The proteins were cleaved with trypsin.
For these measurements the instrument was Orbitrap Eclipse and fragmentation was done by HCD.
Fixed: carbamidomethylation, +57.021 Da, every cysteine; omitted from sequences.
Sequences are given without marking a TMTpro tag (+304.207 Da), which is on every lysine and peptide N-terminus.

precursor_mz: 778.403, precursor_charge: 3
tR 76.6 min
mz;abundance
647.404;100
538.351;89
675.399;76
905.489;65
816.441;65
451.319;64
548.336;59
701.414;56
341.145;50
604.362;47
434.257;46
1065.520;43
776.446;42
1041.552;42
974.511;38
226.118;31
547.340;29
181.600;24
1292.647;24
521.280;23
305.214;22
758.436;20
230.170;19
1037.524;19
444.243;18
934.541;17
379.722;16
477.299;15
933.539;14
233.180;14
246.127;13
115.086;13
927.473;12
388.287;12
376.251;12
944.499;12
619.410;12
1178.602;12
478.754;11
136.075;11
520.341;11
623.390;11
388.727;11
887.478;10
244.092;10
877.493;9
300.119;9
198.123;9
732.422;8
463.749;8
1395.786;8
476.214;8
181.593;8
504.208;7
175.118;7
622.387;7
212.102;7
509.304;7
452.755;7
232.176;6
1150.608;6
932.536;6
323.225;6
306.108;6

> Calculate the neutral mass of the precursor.
2332.187 Da, i.e. (m/z − 1.00728) × 3.

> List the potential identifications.
ELGATECINPQDYSK
Estimated probability: 99%
Runners-up: none close

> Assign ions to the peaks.
136.075 [immonium Y] | 198.123 [PQ-CO internal] | 212.102 [NP internal] | 226.118 [PQ internal] | 244.092 [QD internal] | 305.214 [cleaved tag] | 341.145 [PQD internal] | 434.257 [b1] | 451.319 [y1] | 463.749 [y5-H2O 2+] | 504.208 [TECI internal] | 520.341 [y2-H2O] | 521.280 [y6 2+] | 538.351 [y2] | 547.340 [b2] | 604.362 [b3] | 647.404 [a4] | 675.399 [b4] | 701.414 [y3] | 758.436 [b5-H2O] | 776.446 [b5] | 816.441 [y4] | 877.493 [a6] | 887.478 [b6-H2O] | 905.489 [b6] | 927.473 [y5-NH3] | 944.499 [y5] | 1037.524 [a7] | 1041.552 [y6] | 1065.520 [b7] | 1150.608 [a8] | 1178.602 [b8] | 1292.647 [b9]

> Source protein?
Alcohol dehydrogenase 1 (Adh1, P00329), residues 235 to 249.